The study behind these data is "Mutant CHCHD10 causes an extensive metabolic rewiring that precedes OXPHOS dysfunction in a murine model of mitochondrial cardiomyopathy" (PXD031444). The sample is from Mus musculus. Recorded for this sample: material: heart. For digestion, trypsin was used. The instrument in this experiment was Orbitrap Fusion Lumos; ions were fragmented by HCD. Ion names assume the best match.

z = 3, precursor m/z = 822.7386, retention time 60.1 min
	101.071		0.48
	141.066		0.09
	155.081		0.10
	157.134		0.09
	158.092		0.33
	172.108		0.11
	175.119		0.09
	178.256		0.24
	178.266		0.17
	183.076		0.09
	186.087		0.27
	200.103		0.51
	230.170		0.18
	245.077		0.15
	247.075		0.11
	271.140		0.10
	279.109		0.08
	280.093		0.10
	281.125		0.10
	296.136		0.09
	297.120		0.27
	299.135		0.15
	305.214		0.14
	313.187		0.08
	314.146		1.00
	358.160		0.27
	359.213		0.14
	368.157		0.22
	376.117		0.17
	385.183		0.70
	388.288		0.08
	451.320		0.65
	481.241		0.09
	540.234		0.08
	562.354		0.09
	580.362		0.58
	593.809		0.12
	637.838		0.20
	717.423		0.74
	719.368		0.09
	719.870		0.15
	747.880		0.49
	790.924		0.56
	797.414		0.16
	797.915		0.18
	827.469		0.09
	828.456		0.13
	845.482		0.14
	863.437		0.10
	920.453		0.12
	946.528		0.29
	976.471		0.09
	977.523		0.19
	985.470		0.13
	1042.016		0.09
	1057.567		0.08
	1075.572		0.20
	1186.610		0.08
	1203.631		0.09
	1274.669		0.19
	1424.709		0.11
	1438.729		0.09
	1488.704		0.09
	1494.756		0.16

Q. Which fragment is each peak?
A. 451.32 -> y1; 580.36 -> y2; 717.42 -> y3; 359.21 -> y3(2+); 845.48 -> y4; 946.53 -> y5; 1075.57 -> y6; 1203.63 -> y7; 1274.67 -> y8; 637.84 -> y8(2+); 719.37 -> y9(2+); 1494.76 -> y10; 747.88 -> y10(2+); 797.41 -> y11(2+); 920.45 -> y13(2+); 186.09 -> b2; 314.15 -> b3; 385.18 -> b4; 562.35 -> y2-H2O; 827.47 -> y4-H2O; 828.46 -> y4-NH3; 1057.57 -> y6-H2O; 1186.61 -> y7-NH3; 593.81 -> y7-NH3(2+); 296.14 -> b3-H2O; 297.12 -> b3-NH3; 368.16 -> b4-NH3; 481.24 -> b5-NH3; 158.09 -> a2; 172.11 -> AQ-CO internal; 200.10 -> AQ internal; 245.08 -> ED internal; 247.08 -> DM internal; 271.14 -> AQA internal; 313.19 -> QAI internal; 358.16 -> IED internal; 376.12 -> EDM internal; 101.07 -> immonium Q; 305.21 -> whole tag; 719.87 -> y9(2+) M+1; 797.92 -> y11(2+) M+1

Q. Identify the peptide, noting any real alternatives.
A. NAQAIEDMVGYAQETQHEK[+304.2071]
Confidence in the match: very high, 99%